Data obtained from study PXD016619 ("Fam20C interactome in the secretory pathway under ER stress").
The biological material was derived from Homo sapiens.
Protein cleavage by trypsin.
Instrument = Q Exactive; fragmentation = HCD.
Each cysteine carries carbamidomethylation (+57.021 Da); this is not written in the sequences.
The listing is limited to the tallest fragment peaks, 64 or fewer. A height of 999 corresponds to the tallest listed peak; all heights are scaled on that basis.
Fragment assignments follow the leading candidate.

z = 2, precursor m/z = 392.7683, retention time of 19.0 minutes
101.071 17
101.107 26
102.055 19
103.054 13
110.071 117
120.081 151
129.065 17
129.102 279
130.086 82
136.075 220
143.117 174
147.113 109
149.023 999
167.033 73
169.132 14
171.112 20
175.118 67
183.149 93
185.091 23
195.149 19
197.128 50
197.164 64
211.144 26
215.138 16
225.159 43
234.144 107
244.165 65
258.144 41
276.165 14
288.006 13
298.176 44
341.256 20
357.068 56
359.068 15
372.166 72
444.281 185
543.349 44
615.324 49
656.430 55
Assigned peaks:
101.11  a1
129.10  y1-H2O
130.09  y1-NH3
147.11  y1
211.14  b4-NH3^2
225.16  b2-NH3
234.14  y2
341.26  b3
444.28  y4
543.35  y5
656.43  y6
Candidate: KLVPLSK
Confidence: confident, 99%
Molecular formula: C37H69N9O9
Matched intensity: 28%
Bonds covered: 5 of 6
From protein: Protein MAK16 homolog (MAK16, Q9BXY0)
Location: 133-139
Protein's organism: Homo sapiens